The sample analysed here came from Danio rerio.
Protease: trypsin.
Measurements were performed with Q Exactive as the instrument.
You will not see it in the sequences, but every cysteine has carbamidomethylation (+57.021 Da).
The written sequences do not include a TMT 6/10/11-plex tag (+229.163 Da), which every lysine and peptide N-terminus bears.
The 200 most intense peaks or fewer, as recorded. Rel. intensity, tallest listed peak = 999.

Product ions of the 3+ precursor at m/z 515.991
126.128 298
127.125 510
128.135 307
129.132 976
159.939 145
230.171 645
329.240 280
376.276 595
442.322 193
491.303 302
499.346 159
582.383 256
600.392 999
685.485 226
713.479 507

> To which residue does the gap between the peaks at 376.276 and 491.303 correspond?
The match is aspartate (D): gap 115.027, residue mass 115.027.

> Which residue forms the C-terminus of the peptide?
The residue is lysine (K).

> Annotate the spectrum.
y1: 376.276
y2: 491.303
b1: 329.240
b2: 442.322
b3: 499.346
b4: 600.392
b5: 713.479
b4-H2O: 582.383
a5: 685.485
tag ion: 230.171
reporter: 126.128
reporter: 127.125
reporter: 128.135
reporter: 129.132

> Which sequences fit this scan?
VIGTLLGTADK (prob. 99%)

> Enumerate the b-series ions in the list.
b1, b2, b3, b4 and b5.

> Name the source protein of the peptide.
Eukaryotic translation initiation factor 3 subunit F (eif3f, A0A8M1NXK7), residues 32 to 42.

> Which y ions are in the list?
y1 and y2.